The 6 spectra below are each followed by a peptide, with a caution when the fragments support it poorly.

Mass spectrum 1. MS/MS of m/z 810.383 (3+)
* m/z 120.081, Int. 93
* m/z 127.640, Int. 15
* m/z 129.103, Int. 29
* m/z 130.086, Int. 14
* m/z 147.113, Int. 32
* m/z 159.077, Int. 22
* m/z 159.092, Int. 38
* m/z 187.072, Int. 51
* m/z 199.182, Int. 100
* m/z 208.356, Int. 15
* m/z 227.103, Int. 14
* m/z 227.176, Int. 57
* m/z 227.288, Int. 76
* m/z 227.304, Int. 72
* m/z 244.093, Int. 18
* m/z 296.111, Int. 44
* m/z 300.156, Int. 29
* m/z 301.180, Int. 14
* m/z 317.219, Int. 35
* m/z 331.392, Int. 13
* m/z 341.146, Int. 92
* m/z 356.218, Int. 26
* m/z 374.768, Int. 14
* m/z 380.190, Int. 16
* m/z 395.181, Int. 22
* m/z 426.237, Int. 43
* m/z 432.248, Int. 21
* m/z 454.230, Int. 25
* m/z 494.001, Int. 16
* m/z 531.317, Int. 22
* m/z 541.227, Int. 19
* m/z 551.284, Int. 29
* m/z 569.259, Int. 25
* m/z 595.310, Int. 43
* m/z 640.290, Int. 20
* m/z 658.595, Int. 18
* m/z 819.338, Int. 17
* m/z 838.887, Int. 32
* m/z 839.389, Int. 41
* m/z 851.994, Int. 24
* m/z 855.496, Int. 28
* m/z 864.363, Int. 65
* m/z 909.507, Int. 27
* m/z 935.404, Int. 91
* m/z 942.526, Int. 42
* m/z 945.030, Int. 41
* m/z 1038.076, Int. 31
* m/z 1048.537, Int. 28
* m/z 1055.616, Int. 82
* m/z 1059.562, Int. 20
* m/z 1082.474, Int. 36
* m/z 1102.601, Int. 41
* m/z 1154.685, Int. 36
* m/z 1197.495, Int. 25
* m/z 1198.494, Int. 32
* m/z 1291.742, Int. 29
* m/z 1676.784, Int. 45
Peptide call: DAIPENLPPLTADFAED[Dehydrated]KDVC[Methylthio]K
Conf.: speculative
Other candidates: DAIPENLPPLTADFAEDKD[Dehydrated]VC[Methylthio]K (speculative); DAIPENLPPLTADFAE[Dehydrated]DKDVC[Methylthio]K (speculative)
Localization is not certain.
Fragment annotation (best match):
* m/z 120.081, Int. 93 F immonium
* m/z 127.640, Int. 15 unassigned
* m/z 129.103, Int. 29 y1-H2O
* m/z 130.086, Int. 14 y1-NH3
* m/z 147.113, Int. 32 y1
* m/z 159.077, Int. 22 a2
* m/z 159.092, Int. 38 unassigned
* m/z 187.072, Int. 51 b2
* m/z 199.182, Int. 100 unassigned
* m/z 208.356, Int. 15 unassigned
* m/z 227.103, Int. 14 unassigned
* m/z 227.176, Int. 57 unassigned
* m/z 227.288, Int. 76 unassigned
* m/z 227.304, Int. 72 unassigned
* m/z 244.093, Int. 18 unassigned
* m/z 296.111, Int. 44 y2
* m/z 300.156, Int. 29 b3
* m/z 301.180, Int. 14 unassigned
* m/z 317.219, Int. 35 unassigned
* m/z 331.392, Int. 13 unassigned
* m/z 341.146, Int. 92 internal-PEN
* m/z 356.218, Int. 26 unassigned
* m/z 374.768, Int. 14 unassigned
* m/z 380.190, Int. 16 unassigned
* m/z 395.181, Int. 22 y3
* m/z 426.237, Int. 43 unassigned
* m/z 432.248, Int. 21 unassigned
* m/z 454.230, Int. 25 internal-IPEN
* m/z 494.001, Int. 16 unassigned
* m/z 531.317, Int. 22 unassigned
* m/z 541.227, Int. 19 unassigned
* m/z 551.284, Int. 29 internal-PENLP
* m/z 569.259, Int. 25 unassigned
* m/z 595.310, Int. 43 internal-PPLTAD
* m/z 640.290, Int. 20 b6
* m/z 658.595, Int. 18 unassigned
* m/z 819.338, Int. 17 unassigned
* m/z 838.887, Int. 32 y15^2
* m/z 839.389, Int. 41 y15^2 M+1
* m/z 851.994, Int. 24 unassigned
* m/z 855.496, Int. 28 unassigned
* m/z 864.363, Int. 65 y7
* m/z 909.507, Int. 27 unassigned
* m/z 935.404, Int. 91 y8
* m/z 942.526, Int. 42 unassigned
* m/z 945.030, Int. 41 unassigned
* m/z 1038.076, Int. 31 unassigned
* m/z 1048.537, Int. 28 unassigned
* m/z 1055.616, Int. 82 unassigned
* m/z 1059.562, Int. 20 unassigned
* m/z 1082.474, Int. 36 y9
* m/z 1102.601, Int. 41 unassigned
* m/z 1154.685, Int. 36 unassigned
* m/z 1197.495, Int. 25 y10
* m/z 1198.494, Int. 32 y10 M+1
* m/z 1291.742, Int. 29 unassigned
* m/z 1676.784, Int. 45 y15

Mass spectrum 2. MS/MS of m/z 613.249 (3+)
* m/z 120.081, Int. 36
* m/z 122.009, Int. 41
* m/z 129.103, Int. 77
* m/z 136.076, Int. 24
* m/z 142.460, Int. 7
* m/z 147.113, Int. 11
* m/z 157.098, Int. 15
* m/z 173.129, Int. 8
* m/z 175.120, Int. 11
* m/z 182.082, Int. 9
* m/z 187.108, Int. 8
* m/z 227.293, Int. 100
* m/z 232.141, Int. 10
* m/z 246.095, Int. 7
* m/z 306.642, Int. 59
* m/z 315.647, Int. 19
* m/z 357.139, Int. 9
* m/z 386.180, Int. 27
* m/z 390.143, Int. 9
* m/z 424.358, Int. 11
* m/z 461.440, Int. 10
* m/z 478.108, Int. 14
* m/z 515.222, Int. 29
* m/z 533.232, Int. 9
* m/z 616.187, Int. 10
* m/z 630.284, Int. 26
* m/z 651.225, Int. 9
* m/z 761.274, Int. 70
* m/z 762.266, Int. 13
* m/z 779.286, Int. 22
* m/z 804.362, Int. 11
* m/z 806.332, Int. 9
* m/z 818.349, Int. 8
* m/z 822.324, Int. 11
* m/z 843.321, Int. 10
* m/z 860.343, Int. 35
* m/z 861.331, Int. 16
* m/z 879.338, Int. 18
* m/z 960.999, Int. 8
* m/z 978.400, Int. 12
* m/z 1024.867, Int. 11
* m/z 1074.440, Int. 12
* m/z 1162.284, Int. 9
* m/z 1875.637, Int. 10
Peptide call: none found

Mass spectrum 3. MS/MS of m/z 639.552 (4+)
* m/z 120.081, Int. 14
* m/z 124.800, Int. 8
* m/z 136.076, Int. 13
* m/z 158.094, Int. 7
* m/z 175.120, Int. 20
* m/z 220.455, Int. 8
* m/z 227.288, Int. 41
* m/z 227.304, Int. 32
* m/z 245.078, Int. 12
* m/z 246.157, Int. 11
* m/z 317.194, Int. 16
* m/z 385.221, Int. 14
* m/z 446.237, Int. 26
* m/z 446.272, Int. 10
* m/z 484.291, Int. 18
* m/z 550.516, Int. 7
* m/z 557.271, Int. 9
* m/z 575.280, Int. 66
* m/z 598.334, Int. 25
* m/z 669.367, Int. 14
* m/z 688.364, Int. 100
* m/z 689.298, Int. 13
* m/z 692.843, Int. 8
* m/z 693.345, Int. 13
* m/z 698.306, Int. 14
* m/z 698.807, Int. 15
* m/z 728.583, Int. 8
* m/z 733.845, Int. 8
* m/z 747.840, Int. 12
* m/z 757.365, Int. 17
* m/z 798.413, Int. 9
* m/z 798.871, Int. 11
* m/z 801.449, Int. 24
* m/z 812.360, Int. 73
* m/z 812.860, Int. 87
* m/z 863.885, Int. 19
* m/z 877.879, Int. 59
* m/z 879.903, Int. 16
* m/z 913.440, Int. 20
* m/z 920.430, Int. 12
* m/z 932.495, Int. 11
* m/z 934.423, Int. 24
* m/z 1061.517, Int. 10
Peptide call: RVEVNAEDEETTVEMILEEAAR with a sodium ion in place of a proton (+21.982 Da); the site is not settled
Conf.: good
Fragment annotation:
* m/z 120.081, Int. 14 unassigned
* m/z 124.800, Int. 8 unassigned
* m/z 136.076, Int. 13 unassigned
* m/z 158.094, Int. 7 y1-NH3
* m/z 175.120, Int. 20 y1
* m/z 220.455, Int. 8 unassigned
* m/z 227.288, Int. 41 unassigned
* m/z 227.304, Int. 32 unassigned
* m/z 245.078, Int. 12 internal-ED
* m/z 246.157, Int. 11 y2
* m/z 317.194, Int. 16 y3
* m/z 385.221, Int. 14 b3
* m/z 446.237, Int. 26 y4
* m/z 446.272, Int. 10 unassigned
* m/z 484.291, Int. 18 b4
* m/z 550.516, Int. 7 unassigned
* m/z 557.271, Int. 9 y5-H2O
* m/z 575.280, Int. 66 y5
* m/z 598.334, Int. 25 b5
* m/z 669.367, Int. 14 b6
* m/z 688.364, Int. 100 y6
* m/z 689.298, Int. 13 b12-H2O^2
* m/z 692.843, Int. 8 unassigned
* m/z 693.345, Int. 13 unassigned
* m/z 698.306, Int. 14 b12^2
* m/z 698.807, Int. 15 b12^2 M+1
* m/z 728.583, Int. 8 unassigned
* m/z 733.845, Int. 8 unassigned
* m/z 747.840, Int. 12 b13^2
* m/z 757.365, Int. 17 y13^2
* m/z 798.413, Int. 9 b7
* m/z 798.871, Int. 11 unassigned
* m/z 801.449, Int. 24 y7
* m/z 812.360, Int. 73 b14^2
* m/z 812.860, Int. 87 b14^2 M+1
* m/z 863.885, Int. 19 unassigned
* m/z 877.879, Int. 59 b15^2
* m/z 879.903, Int. 16 unassigned
* m/z 913.440, Int. 20 b8
* m/z 920.430, Int. 12 unassigned
* m/z 932.495, Int. 11 y8
* m/z 934.423, Int. 24 b16^2
* m/z 1061.517, Int. 10 unassigned

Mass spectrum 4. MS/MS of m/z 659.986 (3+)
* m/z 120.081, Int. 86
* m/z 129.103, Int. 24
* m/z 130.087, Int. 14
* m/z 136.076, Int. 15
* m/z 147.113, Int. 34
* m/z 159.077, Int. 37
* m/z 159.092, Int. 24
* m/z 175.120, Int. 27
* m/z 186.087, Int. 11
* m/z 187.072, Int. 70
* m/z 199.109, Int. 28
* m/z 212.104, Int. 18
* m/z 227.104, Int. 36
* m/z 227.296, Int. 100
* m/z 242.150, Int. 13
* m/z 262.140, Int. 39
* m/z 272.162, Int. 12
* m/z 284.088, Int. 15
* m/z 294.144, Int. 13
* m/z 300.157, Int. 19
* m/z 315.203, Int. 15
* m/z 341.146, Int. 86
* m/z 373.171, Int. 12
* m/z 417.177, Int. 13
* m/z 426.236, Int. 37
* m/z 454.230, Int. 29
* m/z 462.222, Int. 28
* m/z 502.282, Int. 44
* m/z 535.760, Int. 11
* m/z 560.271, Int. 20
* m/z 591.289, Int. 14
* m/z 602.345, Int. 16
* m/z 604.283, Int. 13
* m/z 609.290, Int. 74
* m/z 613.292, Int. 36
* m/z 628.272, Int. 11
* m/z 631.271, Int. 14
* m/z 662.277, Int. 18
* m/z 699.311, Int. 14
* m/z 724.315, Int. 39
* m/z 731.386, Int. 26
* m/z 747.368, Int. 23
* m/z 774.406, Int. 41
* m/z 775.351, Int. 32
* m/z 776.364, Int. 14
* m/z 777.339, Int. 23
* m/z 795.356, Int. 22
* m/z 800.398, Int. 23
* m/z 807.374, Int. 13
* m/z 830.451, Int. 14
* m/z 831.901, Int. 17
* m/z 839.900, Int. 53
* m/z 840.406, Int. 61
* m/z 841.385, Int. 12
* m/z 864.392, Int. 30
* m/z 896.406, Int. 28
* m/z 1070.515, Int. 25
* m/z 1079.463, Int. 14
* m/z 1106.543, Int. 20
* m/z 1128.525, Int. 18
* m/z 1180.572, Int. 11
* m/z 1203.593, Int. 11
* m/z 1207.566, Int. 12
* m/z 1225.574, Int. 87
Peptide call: unassigned

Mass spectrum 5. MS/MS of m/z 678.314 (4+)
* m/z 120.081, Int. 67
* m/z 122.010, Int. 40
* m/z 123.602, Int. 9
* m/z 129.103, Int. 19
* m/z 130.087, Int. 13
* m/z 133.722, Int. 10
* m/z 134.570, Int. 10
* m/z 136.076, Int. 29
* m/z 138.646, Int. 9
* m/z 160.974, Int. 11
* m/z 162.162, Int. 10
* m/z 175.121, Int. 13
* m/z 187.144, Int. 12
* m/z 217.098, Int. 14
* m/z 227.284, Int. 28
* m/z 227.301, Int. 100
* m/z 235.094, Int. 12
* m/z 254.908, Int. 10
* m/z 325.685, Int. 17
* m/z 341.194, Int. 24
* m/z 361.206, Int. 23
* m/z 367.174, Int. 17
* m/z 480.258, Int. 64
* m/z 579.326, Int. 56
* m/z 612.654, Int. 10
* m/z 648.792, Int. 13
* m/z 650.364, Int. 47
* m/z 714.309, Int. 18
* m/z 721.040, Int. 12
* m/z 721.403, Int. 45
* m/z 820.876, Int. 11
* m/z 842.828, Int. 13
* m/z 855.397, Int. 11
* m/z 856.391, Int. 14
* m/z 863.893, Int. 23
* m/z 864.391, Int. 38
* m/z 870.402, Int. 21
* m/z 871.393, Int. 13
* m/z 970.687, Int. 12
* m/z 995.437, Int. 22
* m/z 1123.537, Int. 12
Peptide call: HSAALVAAC[Methylthio]ISTIEHSTWNESN[Deamidated]HGK
Conf.: speculative
Other candidates: HSAALVAAC[Methylthio]ISTIEHSTWN[Deamidated]ESNHGK (speculative)
Localization is not certain.
Fragment annotation (best match):
* m/z 120.081, Int. 67 unassigned
* m/z 122.010, Int. 40 unassigned
* m/z 123.602, Int. 9 unassigned
* m/z 129.103, Int. 19 y1-H2O
* m/z 130.087, Int. 13 y1-NH3
* m/z 133.722, Int. 10 unassigned
* m/z 134.570, Int. 10 unassigned
* m/z 136.076, Int. 29 unassigned
* m/z 138.646, Int. 9 unassigned
* m/z 160.974, Int. 11 unassigned
* m/z 162.162, Int. 10 unassigned
* m/z 175.121, Int. 13 unassigned
* m/z 187.144, Int. 12 unassigned
* m/z 217.098, Int. 14 unassigned
* m/z 227.284, Int. 28 unassigned
* m/z 227.301, Int. 100 unassigned
* m/z 235.094, Int. 12 unassigned
* m/z 254.908, Int. 10 unassigned
* m/z 325.685, Int. 17 b7^2
* m/z 341.194, Int. 24 y3
* m/z 361.206, Int. 23 b8^2
* m/z 367.174, Int. 17 b4
* m/z 480.258, Int. 64 b5
* m/z 579.326, Int. 56 b6
* m/z 612.654, Int. 10 unassigned
* m/z 648.792, Int. 13 unassigned
* m/z 650.364, Int. 47 b7
* m/z 714.309, Int. 18 unassigned
* m/z 721.040, Int. 12 unassigned
* m/z 721.403, Int. 45 b8
* m/z 820.876, Int. 11 y14^2
* m/z 842.828, Int. 13 unassigned
* m/z 855.397, Int. 11 b24^3
* m/z 856.391, Int. 14 unassigned
* m/z 863.893, Int. 23 unassigned
* m/z 864.391, Int. 38 y15^2
* m/z 870.402, Int. 21 b9
* m/z 871.393, Int. 13 unassigned
* m/z 970.687, Int. 12 unassigned
* m/z 995.437, Int. 22 y17^2
* m/z 1123.537, Int. 12 unassigned

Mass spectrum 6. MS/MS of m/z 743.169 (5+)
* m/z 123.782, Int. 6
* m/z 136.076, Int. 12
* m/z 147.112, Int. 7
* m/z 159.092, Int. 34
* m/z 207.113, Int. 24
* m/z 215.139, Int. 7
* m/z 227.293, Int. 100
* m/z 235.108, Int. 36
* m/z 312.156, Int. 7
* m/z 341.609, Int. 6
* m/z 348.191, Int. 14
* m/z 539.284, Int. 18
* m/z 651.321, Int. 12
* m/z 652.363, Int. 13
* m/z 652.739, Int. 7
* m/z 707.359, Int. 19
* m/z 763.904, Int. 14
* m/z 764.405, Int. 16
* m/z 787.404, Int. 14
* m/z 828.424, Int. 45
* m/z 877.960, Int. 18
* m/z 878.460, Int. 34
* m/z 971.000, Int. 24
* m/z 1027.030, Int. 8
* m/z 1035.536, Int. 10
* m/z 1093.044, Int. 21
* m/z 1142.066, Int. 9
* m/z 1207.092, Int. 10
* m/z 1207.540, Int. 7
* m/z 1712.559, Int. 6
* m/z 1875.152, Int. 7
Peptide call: AYIPVDQVINGEEVDQ[Deamidated]WVEILDNDRNPIQGGSK
Conf.: fair
Other candidates: AYIPVDQVIN[Deamidated]GEEVDQWVEILDNDRNPIQGGSK (speculative)
Localization is not certain.
Fragment annotation (best match):
* m/z 123.782, Int. 6 unassigned
* m/z 136.076, Int. 12 Y immonium
* m/z 147.112, Int. 7 y1
* m/z 159.092, Int. 34 W immonium
* m/z 207.113, Int. 24 a2
* m/z 215.139, Int. 7 unassigned
* m/z 227.293, Int. 100 unassigned
* m/z 235.108, Int. 36 b2
* m/z 312.156, Int. 7 internal-PVD
* m/z 341.609, Int. 6 unassigned
* m/z 348.191, Int. 14 b3
* m/z 539.284, Int. 18 internal-PVDQV
* m/z 651.321, Int. 12 unassigned
* m/z 652.363, Int. 13 unassigned
* m/z 652.739, Int. 7 unassigned
* m/z 707.359, Int. 19 y13^2
* m/z 763.904, Int. 14 y14^2
* m/z 764.405, Int. 16 y14^2 M+1
* m/z 787.404, Int. 14 b7
* m/z 828.424, Int. 45 y15^2
* m/z 877.960, Int. 18 y16^2
* m/z 878.460, Int. 34 y16^2 M+1
* m/z 971.000, Int. 24 y17^2
* m/z 1027.030, Int. 8 unassigned
* m/z 1035.536, Int. 10 y18^2
* m/z 1093.044, Int. 21 y19^2
* m/z 1142.066, Int. 9 unassigned
* m/z 1207.092, Int. 10 y21^2
* m/z 1207.540, Int. 7 unassigned
* m/z 1712.559, Int. 6 unassigned
* m/z 1875.152, Int. 7 unassigned

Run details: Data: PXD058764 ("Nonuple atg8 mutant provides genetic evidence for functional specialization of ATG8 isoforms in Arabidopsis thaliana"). This sample is of Arabidopsis thaliana origin. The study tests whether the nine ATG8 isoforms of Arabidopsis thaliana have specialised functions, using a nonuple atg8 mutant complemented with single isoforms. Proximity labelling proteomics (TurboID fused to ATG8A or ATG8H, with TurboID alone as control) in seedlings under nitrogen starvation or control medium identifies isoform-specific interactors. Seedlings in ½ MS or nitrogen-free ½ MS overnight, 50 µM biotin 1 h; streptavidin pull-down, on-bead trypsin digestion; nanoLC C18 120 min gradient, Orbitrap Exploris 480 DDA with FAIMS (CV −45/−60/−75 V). Recorded for this sample: strain: Col-0; material: seedlings, 7-day-old; extract: streptavidin pull-down of biotinylated proteins, on-bead trypsin digest. Digestion protease: trypsin. Setup: Orbitrap Exploris 480, HCD.